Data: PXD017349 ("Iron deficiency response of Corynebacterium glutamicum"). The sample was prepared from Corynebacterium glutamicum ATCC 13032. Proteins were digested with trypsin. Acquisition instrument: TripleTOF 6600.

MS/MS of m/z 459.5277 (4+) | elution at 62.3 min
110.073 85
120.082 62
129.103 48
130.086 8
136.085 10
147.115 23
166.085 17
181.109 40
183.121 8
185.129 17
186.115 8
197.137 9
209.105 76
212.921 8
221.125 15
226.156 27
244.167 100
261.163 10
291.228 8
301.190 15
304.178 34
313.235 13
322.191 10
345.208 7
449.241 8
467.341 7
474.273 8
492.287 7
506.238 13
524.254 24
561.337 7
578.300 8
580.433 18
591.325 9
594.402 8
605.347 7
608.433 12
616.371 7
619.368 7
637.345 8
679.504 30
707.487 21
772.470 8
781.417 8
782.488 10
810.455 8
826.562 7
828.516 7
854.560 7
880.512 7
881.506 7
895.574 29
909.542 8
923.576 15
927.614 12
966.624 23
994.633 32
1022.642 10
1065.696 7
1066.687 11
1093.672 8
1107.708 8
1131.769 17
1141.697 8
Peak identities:
147.12 y1
244.17 y2
345.21 y3
492.29 y4
209.11 b2
322.19 b3
524.25 b5
637.35 b6
129.10 y1-18
130.09 y1-17
226.16 y2-18
474.27 y4-18
304.18 b3-18
506.24 b5-18
181.11 a2
185.13 internal AL
261.16 internal IF
110.07 H immonium
120.08 F immonium
What it could be:
1) HALSDLKRPLVIFTPK - 90%
Modifications: none
Chemical formula: C86H143N23O21
Precursor mass error: -0.6 ppm
Explained intensity: 54%
Cleavages seen: 8 of 15
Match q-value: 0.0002
Protein: 2-oxoglutarate dehydrogenase E1/E2 component (odhA, Q8NRC3)
Neutral mass: 1834.082 Da
Residues whose order the peaks leave open: H1-A2, S4-D5, K7-I12